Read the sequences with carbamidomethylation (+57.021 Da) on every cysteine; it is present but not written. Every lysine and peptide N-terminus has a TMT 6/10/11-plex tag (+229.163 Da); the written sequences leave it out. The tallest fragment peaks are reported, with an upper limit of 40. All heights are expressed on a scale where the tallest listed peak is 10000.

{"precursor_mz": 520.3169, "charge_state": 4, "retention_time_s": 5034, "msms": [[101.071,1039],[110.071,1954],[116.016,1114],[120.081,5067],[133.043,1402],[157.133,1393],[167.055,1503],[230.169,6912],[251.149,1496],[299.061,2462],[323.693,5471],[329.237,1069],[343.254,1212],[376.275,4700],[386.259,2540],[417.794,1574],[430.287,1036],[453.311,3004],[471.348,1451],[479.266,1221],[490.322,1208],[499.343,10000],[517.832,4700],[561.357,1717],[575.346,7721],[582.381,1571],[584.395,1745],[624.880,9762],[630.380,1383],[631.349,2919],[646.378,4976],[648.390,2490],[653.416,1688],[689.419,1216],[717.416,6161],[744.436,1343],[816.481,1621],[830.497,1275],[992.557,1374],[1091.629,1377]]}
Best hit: VGLM[Oxidation]AIVDEATKK
Probability: 99%
Close rivals: none found
Modifications: oxidation on M4 | Precursor error: -1.9 ppm | Explained intensity: 62% | Cleavages seen: 11 of 12 | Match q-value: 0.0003
Assigned peaks: 376.275: y1, 417.794: y3²⁺, 453.311: y4²⁺, 517.832: y5²⁺, 575.346: y6²⁺, 624.880: y7²⁺, 329.237: b1, 386.259: b2, 499.343: b3, 646.378: b4, 717.416: b5, 830.497: b6, 582.381: b4-CH4SO, 653.416: b5-CH4SO, 471.348: a3, 689.419: a5, 230.169: cleaved tag

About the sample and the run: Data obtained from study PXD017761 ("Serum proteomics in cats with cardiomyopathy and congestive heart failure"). Sampled organism(s): Felis catus. The sample: material: serum. Enzymatic digestion was performed using trypsin. The instrument used was Q Exactive.